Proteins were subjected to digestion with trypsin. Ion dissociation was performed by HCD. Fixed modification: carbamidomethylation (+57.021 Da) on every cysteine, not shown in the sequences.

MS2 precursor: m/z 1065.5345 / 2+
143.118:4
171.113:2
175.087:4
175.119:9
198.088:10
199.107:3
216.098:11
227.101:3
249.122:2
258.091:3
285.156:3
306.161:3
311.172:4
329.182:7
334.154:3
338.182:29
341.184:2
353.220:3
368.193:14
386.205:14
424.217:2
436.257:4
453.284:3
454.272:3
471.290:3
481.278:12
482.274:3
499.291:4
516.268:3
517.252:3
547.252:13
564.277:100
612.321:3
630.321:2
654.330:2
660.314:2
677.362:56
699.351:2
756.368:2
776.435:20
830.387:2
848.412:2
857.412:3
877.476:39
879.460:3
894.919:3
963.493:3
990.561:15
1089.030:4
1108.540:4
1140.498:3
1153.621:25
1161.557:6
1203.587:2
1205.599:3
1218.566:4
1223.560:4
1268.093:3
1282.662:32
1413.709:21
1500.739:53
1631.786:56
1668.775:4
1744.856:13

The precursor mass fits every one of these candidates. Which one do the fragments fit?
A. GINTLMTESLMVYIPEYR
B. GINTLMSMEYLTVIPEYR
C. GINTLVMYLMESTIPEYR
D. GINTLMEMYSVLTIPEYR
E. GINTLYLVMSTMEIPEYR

B, which is GINTLMSMEYLTVIPEYR.

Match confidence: 99%
Peak labels:
y4	564.277
y13	1631.786
y5	677.362
y12	1500.739
y7	877.476
y10	1282.662
y2	338.182
y9	1153.621
y11	1413.709
y6	776.435
y8	990.561
b4	386.205
b4-H2O	368.193
y4-NH3	547.252
y14	1744.856
b5-H2O	481.278
internal NT	216.098
internal NT-H2O	198.088
y1	175.119
internal INT	329.182
a2	143.118
internal INT-H2O	311.172
b5	499.291
b10	1140.498
internal PE-CO	199.107
internal PE	227.101
b6-H2O	612.321
b3	285.156
a5	471.290
b8-H2O	830.387
b6	630.321
b7-H2O	699.351
b2	171.113
b8	848.412